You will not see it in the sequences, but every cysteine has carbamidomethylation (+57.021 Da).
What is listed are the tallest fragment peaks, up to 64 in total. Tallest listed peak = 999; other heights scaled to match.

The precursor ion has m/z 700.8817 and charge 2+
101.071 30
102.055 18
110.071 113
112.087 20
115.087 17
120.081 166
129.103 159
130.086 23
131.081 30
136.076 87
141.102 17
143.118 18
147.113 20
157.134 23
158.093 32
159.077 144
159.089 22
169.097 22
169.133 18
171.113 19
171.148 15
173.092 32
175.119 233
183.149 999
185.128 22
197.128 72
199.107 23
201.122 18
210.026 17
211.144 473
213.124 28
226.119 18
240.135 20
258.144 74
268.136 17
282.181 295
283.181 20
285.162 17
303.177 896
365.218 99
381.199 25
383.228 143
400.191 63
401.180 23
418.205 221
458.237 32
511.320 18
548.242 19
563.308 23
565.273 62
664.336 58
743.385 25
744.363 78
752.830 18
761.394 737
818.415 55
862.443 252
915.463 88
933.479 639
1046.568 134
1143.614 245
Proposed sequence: TGVPIATPVFDGAR
Estimated probability: 0.99
Lower-ranked matches: none in contention
Elemental formula: C63H101N17O19 | Calculated monoisotopic mass: 1399.7460 Da | Precursor error: +2.1 ppm | Bonds covered: 11 of 13 | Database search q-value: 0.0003
Fragment matches:
  112.087 immonium R-NH3
  120.081 immonium F
  131.081 a2
  157.134 internal IA-CO
  158.093 y1-NH3
  159.077 b2
  169.133 internal VP-CO
  171.113 internal TP-CO
  173.092 internal AT
  175.119 y1
  183.149 internal PI-CO
  185.128 internal IA
  197.128 internal VP
  199.107 internal TP
  211.144 internal PI
  240.135 b3-H2O
  258.144 b3
  282.181 internal PIA
  303.177 y3
  381.199 y7^2
  383.228 internal PIAT
  400.191 y4-H2O
  401.180 y4-NH3
  418.205 y4
  458.237 y9-H2O^2
  548.242 y5-NH3
  563.308 y11-H2O^2
  565.273 y5
  664.336 y6
  743.385 y7-H2O
  744.363 y7-NH3
  761.394 y7
  862.443 y8
  915.463 y9-H2O
  933.479 y9
  1046.568 y10
  1143.614 y11

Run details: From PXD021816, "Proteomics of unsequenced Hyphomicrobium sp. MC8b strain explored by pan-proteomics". The sample under study is from Hyphomicrobium sp. MC8b. enzyme=trypsin. The mass spectrometer used for acquisition was Q Exactive HF.